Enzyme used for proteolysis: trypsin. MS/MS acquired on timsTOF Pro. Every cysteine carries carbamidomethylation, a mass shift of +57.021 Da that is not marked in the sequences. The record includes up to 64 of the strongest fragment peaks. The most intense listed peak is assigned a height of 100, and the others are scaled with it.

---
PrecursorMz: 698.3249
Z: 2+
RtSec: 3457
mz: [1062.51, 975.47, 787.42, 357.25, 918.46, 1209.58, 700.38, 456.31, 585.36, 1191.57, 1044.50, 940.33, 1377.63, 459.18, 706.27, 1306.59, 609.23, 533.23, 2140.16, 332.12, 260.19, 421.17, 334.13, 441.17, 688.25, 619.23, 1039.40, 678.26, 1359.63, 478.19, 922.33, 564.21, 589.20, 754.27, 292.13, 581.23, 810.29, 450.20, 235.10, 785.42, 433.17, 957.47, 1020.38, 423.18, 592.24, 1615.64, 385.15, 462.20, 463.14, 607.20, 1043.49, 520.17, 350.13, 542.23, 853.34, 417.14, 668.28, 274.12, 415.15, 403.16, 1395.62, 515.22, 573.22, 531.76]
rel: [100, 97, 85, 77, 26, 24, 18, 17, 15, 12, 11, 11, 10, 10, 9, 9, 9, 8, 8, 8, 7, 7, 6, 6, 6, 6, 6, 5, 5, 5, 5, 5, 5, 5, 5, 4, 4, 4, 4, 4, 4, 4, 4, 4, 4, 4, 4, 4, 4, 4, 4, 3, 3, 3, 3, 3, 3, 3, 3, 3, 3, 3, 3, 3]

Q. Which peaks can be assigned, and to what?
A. y2 +LK 260.19, y3 +P 357.25, y4 +V 456.31, y5 +E 585.36, y6 +D 700.38, y7 +S 787.42, y8 +M 918.46, y9 +G 975.47, y10 +S 1062.51, y10++ 531.76, y11 +F 1209.58, b3 +ADF 334.13, b4 +S 421.17, b5 +G 478.19, b6 +M 609.23, b9 +SDE 940.33, b10 +V 1039.40, y9-H2O 957.47, y10-H2O 1044.50, y11-H2O 1191.57, y12-H2O 1306.59, b4-H2O 403.16, b7-H2O 678.26, b9-H2O 922.33, a5 450.20, a6 581.23, int FS 235.10, int FSG-H2O 274.12, int FSG 292.13, int DFS-H2O 332.12, int DFS 350.13

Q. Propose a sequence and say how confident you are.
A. ADFSGMSDEVPLK
Certainty: 0.99